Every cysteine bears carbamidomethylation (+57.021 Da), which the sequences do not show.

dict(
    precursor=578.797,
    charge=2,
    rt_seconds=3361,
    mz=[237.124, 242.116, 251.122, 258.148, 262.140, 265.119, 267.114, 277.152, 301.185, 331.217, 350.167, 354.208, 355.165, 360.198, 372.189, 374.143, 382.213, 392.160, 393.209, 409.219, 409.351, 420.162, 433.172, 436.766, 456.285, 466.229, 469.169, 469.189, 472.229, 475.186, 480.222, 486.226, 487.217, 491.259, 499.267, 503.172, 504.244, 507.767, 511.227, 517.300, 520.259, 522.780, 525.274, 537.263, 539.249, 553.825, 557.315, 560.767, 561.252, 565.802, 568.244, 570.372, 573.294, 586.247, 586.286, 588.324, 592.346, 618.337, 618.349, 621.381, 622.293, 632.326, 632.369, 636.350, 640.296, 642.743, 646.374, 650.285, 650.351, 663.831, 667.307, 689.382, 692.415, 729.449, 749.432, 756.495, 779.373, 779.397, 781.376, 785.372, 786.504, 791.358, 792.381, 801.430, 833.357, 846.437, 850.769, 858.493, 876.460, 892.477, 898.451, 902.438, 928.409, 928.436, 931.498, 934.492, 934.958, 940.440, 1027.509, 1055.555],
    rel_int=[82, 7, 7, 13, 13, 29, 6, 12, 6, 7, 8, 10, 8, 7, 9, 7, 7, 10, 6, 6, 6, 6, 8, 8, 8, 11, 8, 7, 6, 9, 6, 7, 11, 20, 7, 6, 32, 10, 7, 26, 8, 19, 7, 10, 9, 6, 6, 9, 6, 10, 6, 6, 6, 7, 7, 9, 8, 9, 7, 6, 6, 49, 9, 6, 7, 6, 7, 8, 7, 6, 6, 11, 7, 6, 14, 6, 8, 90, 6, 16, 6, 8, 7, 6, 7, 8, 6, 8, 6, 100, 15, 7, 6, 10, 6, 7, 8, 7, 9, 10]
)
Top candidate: TYLFDQLEK
Confidence: confident
Mods: none
Intensity explained: 40%
Backbone bonds with an ion: 5 of 8
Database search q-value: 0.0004
From protein: Aminoglycoside phosphotransferase domain-containing protein (XAT740_LOCUS52816, A0A816DTL2)
Residues: 206-214
Precursor neutral mass: 1155.579 Da
Residues whose order the peaks leave open: Q6-K9
Peak annotations: 517.300 = y4; 632.326 = y5; 779.397 = y6; 892.477 = y7; 1055.555 = y8; 265.119 = b2; 525.274 = b4; 640.296 = b5; 258.148 = y2-H2O; 360.198 = b3-H2O; 622.293 = b5-H2O; 237.124 = a2; 504.244 = int(LFDQ); 539.249 = int(YLFD)

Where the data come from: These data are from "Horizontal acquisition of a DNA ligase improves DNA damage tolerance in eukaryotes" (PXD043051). The origin of the sample is Adineta vaga. Experimental condition: material: whole animal soluble protein extract. Protein cleavage by trypsin. Instrument | timsTOF Pro.